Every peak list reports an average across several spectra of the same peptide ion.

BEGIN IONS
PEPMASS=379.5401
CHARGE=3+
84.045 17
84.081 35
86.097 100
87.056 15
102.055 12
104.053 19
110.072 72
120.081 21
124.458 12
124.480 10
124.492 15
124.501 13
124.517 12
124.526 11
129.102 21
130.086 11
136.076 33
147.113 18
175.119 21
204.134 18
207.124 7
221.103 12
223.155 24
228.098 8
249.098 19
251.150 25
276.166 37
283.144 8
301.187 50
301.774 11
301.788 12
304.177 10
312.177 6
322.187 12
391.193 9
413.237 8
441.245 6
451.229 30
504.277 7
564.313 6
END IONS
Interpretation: HIAELNGTPGK [near certain, 99%]
Formula: C49H81N15O16; Monoisotopic mass: 1135.5986 Da; Explained intensity: 61%; Backbone bonds with an ion: 7 of 10; Species: Escherichia coli; Order taken from the database: H1-I2, N6-T8
Assignments: 84.045 (E-H2O immonium) | 84.081 (K-NH3 immonium) | 86.097 (L/I immonium) | 87.056 (N immonium) | 102.055 (E immonium) | 110.072 (H immonium) | 129.102 (y(1)-H2O) | 130.086 (y(1)-NH3) | 147.113 (y(1)) | 204.134 (y(2)) | 223.155 (a(2)) | 251.150 (b(2)) | 301.187 (y(3)) | 304.177 (b(3)-H2O) | 322.187 (b(3)) | 441.245 (y(5)-H2O) | 451.229 (b(4)) | 564.313 (b(5))

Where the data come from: Derived from Escherichia coli. How were the ions fragmented? By HCD.